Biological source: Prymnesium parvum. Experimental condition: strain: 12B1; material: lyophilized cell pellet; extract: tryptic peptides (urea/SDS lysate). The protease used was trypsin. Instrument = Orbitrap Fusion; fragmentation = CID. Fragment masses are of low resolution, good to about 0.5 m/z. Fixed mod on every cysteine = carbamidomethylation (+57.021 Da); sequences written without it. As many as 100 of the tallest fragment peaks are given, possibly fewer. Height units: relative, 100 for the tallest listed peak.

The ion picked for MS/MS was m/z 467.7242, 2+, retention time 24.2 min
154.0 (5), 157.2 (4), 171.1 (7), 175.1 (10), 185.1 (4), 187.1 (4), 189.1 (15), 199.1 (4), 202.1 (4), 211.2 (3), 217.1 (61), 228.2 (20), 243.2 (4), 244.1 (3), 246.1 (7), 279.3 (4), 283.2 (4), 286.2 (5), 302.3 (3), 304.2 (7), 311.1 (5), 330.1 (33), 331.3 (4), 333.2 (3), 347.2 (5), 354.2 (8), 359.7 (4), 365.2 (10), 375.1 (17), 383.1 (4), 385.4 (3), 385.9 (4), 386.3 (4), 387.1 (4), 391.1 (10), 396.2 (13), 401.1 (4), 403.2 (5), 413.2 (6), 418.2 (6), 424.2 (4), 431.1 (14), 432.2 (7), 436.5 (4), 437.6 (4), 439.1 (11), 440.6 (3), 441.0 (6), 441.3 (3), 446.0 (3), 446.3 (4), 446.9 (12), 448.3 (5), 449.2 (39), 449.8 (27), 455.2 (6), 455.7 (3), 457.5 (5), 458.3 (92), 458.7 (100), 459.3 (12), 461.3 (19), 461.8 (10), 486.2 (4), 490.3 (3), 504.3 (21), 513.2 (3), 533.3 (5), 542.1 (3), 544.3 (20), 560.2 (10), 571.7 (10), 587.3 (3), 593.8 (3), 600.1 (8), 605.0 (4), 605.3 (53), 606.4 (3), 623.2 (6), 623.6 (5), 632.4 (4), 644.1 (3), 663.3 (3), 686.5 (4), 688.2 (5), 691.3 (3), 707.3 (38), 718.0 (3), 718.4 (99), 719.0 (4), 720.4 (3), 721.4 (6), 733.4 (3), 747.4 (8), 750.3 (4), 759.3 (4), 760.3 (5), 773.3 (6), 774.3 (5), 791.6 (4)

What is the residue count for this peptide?
Number of residues: 8.

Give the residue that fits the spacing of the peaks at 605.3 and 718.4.
A difference of 113.1 is observed; it matches leucine or isoleucine (L/I), residue mass 113.1.

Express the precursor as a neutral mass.
933.434 Da. Working: subtract the proton mass 1.00728 from the m/z, then multiply by 2.

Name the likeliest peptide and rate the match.
1) SELTEAER: 99%

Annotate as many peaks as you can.
175.1 y1 +R; 304.2 y2 +E; 375.1 y3 +A; 504.3 y4 +E; 605.3 y5 +T; 718.4 y6 +L; 217.1 b2 +SE; 330.1 b3 +L; 431.1 b4 +T; 560.2 b5 +E; 760.3 b7 +AE; 286.2 y2-18; 486.2 y4-18; 587.3 y5-18; 199.1 b2-18; 413.2 b4-18; 189.1 a2; 458.7 parent-18^2+; 606.4 y5 isotope

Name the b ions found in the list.
b2, b3, b4, b5 and b7.